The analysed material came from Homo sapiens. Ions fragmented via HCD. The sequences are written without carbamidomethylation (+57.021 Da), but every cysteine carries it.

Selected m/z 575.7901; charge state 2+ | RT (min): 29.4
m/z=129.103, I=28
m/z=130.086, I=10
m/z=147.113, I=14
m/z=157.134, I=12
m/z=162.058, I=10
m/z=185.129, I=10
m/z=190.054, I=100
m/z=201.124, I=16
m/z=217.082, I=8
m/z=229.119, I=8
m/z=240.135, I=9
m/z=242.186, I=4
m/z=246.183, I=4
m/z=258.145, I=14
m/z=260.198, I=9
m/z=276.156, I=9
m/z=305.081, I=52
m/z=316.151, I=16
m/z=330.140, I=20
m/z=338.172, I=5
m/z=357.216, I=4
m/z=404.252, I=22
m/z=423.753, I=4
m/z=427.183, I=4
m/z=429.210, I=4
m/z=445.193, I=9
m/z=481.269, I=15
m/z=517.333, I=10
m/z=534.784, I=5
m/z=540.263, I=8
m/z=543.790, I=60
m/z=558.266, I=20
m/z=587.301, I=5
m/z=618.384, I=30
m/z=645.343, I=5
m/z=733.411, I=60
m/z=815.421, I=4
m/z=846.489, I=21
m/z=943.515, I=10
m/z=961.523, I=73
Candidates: {"[Acetyl]-M[Oxidation]DLDTIKEK": 0.99}
Mods: acetylation on the N-terminus and oxidation on M1
Chemical formula: C48H83N11O19S
Precursor error: +6.0 ppm
Species: Homo sapiens
Precursor neutral mass: 1149.566 Da
Fragment matches:
mz,ion
147.113,y1
276.156,y2
404.252,y3
517.333,y4
618.384,y5
733.411,y6
846.489,y7
423.753,y7^2
961.523,y8
481.269,y8^2
190.054,b1
305.081,b2
129.103,y1-H2O
130.086,y1-NH3
258.145,y2-H2O
943.515,y8-H2O
429.210,b7-H2O^2
162.058,a1
543.790,parent-CH4SO^2
201.124,int DL-CO
217.082,int DT
229.119,int DL
242.186,int IK
445.193,int DLDT